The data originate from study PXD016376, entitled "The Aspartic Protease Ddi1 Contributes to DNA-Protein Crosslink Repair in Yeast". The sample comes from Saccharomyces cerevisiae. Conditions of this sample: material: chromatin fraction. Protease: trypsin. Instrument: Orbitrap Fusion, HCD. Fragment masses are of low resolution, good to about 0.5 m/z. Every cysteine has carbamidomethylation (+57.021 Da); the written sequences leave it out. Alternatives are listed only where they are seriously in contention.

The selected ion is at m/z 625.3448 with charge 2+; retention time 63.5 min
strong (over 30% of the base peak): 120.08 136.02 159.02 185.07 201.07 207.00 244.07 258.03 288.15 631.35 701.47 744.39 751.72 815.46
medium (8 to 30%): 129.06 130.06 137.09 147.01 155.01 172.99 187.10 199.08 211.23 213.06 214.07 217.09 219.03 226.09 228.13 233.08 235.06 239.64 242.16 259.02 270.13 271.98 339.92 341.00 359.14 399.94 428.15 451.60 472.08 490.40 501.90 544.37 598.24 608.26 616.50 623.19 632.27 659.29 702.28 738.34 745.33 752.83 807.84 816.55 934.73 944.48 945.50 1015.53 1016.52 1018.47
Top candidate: FSAEALSFLVR[+10.0083]
Probability: 99%
Not ruled out: none close
Mods: a heavy SILAC label on R11
Formula: C52[13C]6H90N10[15N]4O16
Monoisotopic mass: 1248.6742 Da
Precursor mass error: +0.7 ppm
Explained intensity: 30%
Bonds covered: 7 of 10
Protein match: U3 small nucleolar RNA-associated protein 20 (UTP20, P35194)
Residues: 191-201
Organism: Saccharomyces cerevisiae
Neutral mass: 1248.675 Da
Residues the ladder does not order: F1-S2, F8-V10
Matched peaks:
* 815.46 = y7
* 631.35 = y5
* 185.07 = y1
* 744.39 = y6
* 288.15 = b3-H2O
* 207.00 = a2
* 1015.53 = y9
* 217.09 = b2-H2O
* 235.06 = b2
* 1016.52 = y9 isotope
* 944.48 = y8
* 745.33 = y6 isotope
* 544.37 = y4
* 816.55 = y7 isotope
* 632.27 = y5 isotope
* 616.50 = p-H2O++